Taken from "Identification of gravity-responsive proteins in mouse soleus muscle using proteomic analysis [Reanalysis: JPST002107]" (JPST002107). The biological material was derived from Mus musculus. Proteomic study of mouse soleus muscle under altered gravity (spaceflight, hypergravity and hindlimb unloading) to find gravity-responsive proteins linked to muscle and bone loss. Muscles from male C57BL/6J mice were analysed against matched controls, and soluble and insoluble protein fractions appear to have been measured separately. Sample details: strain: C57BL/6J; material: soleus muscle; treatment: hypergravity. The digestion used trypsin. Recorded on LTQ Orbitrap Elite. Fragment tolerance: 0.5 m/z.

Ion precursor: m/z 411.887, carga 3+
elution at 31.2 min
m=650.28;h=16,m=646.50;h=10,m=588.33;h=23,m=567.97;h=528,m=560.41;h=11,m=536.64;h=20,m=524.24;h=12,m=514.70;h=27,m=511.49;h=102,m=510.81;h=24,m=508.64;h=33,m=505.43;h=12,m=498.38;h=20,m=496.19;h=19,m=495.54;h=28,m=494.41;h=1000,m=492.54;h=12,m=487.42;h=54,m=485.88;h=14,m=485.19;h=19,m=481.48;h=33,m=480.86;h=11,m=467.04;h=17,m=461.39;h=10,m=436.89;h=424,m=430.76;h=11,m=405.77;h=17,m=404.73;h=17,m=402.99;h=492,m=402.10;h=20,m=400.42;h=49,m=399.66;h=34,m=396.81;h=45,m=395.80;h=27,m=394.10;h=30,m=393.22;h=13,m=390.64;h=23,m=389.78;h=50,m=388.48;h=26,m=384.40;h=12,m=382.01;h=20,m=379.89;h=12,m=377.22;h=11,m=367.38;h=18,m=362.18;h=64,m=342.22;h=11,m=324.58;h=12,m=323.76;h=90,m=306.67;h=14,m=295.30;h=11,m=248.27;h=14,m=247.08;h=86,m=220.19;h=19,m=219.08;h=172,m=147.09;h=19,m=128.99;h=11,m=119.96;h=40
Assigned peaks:
388.48: y7(2+)
436.89: y8(2+) +P
494.41: y9(2+) +D
567.97: y10(2+) +F
247.08: b2 +VF
362.18: b3 +D
588.33: b5 +PE
219.08: a2
119.96: imm. F
Ranking:
* VFDPEGK(+57.02)GSLK, 60%